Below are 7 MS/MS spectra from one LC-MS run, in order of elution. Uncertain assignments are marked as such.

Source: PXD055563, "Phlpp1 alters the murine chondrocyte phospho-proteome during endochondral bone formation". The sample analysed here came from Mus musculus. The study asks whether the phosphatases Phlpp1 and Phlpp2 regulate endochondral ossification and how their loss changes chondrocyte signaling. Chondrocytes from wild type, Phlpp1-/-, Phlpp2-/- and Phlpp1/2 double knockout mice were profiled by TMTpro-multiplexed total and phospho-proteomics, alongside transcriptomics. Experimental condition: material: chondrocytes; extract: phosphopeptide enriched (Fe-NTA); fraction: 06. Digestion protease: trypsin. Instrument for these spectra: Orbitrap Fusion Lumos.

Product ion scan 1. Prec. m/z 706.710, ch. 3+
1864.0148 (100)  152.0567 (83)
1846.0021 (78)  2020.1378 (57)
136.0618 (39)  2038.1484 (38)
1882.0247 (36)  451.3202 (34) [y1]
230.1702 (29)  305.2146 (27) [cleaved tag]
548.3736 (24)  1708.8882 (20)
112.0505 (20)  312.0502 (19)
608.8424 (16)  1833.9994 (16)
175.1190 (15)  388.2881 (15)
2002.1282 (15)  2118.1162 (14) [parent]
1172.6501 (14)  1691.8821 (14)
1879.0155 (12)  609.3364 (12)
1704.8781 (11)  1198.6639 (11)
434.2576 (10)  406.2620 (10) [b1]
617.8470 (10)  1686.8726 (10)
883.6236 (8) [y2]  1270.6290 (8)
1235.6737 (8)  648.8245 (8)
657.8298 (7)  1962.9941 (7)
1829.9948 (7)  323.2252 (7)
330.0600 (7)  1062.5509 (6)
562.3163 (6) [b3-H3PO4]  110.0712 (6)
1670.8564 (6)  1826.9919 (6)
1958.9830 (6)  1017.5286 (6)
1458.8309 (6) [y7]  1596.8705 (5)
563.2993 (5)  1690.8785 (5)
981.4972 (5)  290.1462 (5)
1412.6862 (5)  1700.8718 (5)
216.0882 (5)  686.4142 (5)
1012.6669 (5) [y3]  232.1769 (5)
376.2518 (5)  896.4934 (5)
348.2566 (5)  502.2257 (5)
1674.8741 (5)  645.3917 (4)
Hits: {"[TMTpro]-TS[Phospho]SSETEEK[TMTpro]K[TMTpro]": "low", "[TMTpro]-TSS[Phospho]SETEEK[TMTpro]K[TMTpro]": "very low", "[TMTpro]-TSSS[Phospho]ETEEK[TMTpro]K[TMTpro]": "very low"}
Too few site-determining ions to place the modification firmly.

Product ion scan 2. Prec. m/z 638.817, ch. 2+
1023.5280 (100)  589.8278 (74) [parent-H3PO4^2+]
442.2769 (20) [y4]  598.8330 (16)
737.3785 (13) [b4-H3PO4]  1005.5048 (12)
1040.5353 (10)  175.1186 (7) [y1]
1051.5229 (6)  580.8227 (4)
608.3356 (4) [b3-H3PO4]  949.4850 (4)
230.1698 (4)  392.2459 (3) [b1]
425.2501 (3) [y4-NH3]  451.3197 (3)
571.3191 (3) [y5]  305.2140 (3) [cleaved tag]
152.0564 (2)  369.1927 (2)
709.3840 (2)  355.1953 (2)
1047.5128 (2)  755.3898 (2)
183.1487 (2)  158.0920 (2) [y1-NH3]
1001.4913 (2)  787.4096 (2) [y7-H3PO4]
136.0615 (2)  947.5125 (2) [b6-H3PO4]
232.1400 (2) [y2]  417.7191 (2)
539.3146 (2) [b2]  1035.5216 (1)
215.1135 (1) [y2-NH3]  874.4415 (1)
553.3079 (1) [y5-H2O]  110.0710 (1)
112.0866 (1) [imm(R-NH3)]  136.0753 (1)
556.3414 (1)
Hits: {"[TMTpro]-SFS[Phospho]EPLGR": "very high"}

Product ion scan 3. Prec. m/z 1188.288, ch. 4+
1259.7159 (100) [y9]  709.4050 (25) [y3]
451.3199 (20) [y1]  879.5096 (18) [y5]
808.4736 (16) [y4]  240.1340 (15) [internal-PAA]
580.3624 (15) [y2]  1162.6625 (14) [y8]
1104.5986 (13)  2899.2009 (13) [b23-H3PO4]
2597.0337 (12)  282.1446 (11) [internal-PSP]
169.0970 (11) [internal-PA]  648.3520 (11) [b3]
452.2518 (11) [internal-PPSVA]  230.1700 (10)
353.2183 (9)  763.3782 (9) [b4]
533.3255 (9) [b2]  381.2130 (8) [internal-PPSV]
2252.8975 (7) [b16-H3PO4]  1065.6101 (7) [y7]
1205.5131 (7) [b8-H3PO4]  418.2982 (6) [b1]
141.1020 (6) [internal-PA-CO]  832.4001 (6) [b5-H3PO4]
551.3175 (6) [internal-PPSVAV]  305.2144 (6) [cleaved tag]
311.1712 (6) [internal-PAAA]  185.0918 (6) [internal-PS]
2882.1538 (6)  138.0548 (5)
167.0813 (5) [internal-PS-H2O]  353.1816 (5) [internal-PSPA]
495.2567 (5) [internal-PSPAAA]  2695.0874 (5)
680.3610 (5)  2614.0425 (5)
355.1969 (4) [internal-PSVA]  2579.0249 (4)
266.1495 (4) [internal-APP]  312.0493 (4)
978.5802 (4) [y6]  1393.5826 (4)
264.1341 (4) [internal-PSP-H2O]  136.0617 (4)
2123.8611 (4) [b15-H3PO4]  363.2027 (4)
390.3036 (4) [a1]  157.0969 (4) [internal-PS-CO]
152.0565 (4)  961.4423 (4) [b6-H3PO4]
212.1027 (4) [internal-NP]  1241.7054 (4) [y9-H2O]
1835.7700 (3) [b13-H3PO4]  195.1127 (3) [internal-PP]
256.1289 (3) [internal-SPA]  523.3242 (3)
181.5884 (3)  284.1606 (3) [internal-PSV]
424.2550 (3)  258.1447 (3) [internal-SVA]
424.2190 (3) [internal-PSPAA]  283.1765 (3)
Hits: {"[TMTpro]-LDDDS[Phospho]EEDEESREC[Carbamidomethyl]QESTSSVANPSPAAAPPSVAVEEK[TMTpro]": "high"}

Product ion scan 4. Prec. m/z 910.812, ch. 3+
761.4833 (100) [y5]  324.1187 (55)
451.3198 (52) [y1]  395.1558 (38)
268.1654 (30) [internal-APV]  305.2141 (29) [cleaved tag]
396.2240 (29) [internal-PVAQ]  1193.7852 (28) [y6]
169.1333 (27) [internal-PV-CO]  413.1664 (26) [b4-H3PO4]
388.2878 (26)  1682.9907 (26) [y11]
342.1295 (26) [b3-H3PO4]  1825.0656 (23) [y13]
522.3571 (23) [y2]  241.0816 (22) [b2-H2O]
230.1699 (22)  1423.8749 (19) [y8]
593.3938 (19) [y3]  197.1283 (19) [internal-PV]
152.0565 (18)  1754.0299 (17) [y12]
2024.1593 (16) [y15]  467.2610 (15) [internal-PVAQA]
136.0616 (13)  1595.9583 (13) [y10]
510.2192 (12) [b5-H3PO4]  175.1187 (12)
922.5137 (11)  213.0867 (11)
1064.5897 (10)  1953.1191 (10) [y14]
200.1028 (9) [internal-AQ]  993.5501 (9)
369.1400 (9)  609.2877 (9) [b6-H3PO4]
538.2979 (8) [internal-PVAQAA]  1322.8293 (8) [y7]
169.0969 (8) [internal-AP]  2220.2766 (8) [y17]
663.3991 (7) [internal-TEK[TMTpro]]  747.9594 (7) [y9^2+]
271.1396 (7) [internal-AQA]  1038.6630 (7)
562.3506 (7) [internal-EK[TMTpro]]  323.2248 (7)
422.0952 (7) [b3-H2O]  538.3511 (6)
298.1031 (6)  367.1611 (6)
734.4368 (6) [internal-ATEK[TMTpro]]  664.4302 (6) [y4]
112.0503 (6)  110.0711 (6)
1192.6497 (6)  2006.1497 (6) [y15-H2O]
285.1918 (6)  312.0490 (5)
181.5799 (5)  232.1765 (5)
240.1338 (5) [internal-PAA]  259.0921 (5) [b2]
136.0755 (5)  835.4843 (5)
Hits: {"[Acetyl]-SET[Phospho]APVAQAASTATEK[TMTpro]PAAAK[TMTpro]": "low", "[Acetyl]-S[Phospho]ETAPVAQAASTATEK[TMTpro]PAAAK[TMTpro]": "low"}
Too few site-determining ions to place the modification firmly.

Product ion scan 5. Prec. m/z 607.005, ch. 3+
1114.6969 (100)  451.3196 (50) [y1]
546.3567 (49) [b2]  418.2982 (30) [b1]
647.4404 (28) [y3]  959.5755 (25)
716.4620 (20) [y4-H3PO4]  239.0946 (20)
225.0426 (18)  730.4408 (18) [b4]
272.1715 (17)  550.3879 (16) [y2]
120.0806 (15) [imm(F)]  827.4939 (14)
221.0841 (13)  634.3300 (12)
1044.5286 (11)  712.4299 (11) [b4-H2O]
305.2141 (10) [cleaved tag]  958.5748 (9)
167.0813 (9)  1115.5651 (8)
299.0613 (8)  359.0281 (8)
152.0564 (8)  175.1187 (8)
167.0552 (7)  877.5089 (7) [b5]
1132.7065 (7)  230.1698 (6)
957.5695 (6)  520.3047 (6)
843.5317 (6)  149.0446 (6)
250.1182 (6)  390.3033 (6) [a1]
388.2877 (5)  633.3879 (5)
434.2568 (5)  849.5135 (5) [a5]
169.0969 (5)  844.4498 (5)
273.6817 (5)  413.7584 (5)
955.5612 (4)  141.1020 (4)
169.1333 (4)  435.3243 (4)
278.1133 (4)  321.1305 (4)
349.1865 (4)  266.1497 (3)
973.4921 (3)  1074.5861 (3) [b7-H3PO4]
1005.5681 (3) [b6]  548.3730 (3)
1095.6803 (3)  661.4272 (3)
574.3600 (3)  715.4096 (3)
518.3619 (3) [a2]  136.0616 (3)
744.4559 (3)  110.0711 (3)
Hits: {"[TMTpro]-IQPSFQS[Phospho]PVK[TMTpro]": "very high"}

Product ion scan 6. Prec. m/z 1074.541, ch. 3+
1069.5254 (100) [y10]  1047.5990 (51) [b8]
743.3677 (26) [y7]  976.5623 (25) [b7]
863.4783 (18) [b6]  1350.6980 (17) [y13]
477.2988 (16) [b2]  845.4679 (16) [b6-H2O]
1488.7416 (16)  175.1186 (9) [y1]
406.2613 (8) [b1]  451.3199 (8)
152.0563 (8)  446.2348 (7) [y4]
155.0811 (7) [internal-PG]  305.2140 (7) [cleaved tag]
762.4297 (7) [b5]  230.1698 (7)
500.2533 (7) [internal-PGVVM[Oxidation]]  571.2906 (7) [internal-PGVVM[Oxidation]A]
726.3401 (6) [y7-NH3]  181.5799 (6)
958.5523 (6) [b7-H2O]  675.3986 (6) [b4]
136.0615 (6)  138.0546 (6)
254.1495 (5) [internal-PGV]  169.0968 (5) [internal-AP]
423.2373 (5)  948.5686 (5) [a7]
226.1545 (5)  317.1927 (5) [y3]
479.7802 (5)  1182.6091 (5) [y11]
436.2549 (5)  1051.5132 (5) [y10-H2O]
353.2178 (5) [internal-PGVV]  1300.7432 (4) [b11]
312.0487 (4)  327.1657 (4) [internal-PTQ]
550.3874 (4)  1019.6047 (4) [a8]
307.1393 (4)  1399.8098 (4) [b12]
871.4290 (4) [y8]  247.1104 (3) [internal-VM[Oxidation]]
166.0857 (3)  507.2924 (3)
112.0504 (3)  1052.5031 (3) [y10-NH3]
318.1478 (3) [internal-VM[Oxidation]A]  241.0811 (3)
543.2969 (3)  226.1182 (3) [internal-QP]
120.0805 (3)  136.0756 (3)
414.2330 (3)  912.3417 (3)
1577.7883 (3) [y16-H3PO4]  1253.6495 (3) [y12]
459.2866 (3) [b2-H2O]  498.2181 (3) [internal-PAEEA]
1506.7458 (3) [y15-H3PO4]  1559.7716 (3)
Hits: {"[TMTpro]-TAPTSTIAPGVVM[Oxidation]ASS[Phospho]PALPTQPAEEAAR": "high", "[TMTpro]-TAPTSTIAPGVVM[Oxidation]AS[Phospho]SPALPTQPAEEAAR": "very low"}
Too few site-determining ions to place the modification firmly.

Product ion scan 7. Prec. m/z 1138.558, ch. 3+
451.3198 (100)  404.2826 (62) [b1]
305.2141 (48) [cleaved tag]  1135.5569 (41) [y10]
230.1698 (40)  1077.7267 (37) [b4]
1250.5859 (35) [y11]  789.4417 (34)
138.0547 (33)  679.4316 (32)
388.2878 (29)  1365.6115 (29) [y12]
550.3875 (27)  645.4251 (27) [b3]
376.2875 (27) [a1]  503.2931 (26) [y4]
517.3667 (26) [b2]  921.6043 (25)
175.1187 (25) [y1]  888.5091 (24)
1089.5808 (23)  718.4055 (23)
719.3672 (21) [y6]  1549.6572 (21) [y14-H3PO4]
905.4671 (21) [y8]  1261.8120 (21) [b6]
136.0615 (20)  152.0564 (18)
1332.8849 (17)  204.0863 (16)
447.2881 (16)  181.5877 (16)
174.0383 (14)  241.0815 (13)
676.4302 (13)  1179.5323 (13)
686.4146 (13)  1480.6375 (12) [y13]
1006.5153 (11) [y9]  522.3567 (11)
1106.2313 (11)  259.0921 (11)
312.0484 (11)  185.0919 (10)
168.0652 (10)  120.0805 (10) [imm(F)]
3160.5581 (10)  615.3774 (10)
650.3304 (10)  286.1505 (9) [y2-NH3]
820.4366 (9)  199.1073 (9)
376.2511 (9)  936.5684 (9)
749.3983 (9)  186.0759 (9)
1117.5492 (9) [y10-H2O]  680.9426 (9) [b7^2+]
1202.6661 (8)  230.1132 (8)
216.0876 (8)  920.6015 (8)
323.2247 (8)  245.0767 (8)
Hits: {"[TMTpro]-VLQK[TMTpro]PSVFGSDS[Phospho]DDDETSVSESLQR": "high", "[TMTpro]-VLQK[TMTpro]PSVFGS[Phospho]DSDDDETSVSESLQR": "very low"}
Too few site-determining ions to place the modification firmly.